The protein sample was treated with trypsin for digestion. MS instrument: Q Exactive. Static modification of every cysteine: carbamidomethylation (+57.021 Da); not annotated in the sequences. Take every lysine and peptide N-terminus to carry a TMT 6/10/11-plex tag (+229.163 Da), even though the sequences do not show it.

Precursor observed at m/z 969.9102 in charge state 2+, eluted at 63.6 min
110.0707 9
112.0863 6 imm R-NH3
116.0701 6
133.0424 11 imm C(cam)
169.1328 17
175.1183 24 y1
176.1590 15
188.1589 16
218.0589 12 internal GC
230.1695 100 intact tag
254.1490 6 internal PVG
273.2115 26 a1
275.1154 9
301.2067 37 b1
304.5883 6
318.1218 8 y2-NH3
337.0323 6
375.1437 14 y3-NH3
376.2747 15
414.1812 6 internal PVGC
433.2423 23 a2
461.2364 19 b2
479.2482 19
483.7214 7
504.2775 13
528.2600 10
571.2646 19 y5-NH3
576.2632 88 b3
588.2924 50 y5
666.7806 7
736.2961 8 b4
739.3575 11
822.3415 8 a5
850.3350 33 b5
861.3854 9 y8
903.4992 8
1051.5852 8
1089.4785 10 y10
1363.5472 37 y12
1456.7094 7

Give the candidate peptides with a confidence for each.
1) ACN(+0.98)CNPMGSEPVGCR, probability 0.99

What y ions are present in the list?
y1, y5, y8, y10 and y12.

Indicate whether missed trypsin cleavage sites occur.
None.

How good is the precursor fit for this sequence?
The expected m/z is 969.9100, making the error +0.2 ppm.